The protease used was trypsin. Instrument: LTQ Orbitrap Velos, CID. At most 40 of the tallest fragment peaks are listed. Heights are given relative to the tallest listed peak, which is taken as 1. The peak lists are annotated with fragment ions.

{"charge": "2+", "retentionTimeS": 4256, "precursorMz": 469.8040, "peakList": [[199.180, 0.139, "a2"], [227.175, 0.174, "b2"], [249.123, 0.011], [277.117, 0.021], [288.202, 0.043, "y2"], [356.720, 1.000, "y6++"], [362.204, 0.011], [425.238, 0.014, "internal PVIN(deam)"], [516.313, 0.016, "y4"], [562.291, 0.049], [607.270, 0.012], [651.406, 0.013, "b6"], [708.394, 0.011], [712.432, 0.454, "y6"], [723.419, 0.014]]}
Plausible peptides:
1. ILPVIN(deam)LR	70%
2. something unlisted	30%
Neutral mass: 937.593 Da